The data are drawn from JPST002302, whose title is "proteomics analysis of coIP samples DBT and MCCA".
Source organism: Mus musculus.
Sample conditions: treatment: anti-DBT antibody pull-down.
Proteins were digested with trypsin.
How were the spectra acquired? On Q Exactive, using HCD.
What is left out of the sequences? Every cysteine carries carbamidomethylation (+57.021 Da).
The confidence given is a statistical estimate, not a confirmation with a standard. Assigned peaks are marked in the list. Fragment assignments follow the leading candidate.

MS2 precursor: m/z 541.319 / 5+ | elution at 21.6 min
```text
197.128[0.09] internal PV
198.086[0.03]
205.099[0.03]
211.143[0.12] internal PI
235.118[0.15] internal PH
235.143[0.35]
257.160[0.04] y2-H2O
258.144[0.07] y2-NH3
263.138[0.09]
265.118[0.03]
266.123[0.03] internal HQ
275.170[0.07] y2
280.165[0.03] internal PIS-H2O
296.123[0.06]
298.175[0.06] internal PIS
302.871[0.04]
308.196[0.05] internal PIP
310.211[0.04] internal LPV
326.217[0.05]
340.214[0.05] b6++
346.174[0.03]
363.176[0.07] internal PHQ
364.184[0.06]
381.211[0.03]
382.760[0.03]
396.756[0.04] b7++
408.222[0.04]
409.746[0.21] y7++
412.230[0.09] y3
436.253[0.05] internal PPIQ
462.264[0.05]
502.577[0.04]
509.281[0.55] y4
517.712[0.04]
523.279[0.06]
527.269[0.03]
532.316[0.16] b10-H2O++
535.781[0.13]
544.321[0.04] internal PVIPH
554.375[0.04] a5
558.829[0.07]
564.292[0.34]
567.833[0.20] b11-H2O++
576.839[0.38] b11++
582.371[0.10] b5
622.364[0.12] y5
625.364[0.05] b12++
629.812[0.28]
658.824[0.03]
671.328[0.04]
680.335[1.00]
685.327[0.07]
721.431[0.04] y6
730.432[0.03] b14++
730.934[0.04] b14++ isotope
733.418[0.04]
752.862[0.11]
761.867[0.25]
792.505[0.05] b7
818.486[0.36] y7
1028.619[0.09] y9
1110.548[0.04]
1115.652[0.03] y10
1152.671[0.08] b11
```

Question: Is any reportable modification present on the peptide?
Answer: No reportable modification.

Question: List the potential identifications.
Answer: SKRPIPISTTAPPIQSPLPVIPHQK
Certainty: 0.99

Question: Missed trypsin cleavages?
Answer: 1 missed: after K2.

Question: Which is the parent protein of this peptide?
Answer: LIM domain-binding protein 3 (Ldb3, Q9JKS4), residues 83 to 107.